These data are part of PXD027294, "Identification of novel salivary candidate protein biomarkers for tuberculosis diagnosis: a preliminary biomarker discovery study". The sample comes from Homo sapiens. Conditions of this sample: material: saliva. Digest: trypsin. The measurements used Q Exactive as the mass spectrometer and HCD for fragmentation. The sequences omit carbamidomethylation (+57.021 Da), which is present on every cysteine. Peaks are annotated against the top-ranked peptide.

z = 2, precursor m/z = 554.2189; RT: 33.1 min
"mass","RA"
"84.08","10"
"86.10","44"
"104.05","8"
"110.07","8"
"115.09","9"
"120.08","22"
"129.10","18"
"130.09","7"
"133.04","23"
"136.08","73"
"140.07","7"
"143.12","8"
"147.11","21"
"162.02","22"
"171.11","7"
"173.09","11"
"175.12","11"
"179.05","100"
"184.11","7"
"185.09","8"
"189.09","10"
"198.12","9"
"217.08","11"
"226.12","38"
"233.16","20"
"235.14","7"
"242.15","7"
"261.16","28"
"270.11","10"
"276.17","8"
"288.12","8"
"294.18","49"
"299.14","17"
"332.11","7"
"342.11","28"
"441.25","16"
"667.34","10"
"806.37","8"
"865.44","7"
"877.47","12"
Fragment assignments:
179.05	y1 +C
342.11	y2 +Y
217.08	b2 +SE
332.11	b3 +D
189.09	a2
270.11	int(DTA-H2O)
288.12	int(DTA)
133.04	C(cam) immonium
136.08	Y immonium
Possible sequences:
- SEDTAVYYC (0.95)
PTMs: only the fixed ones | Formula: C47H66N10O19S | Calculated mass: 1106.4226 Da | Error: +0.5 ppm | Share of listed intensity explained: 37% | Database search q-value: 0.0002 | Order taken from the database: S1-E2, T4-Y7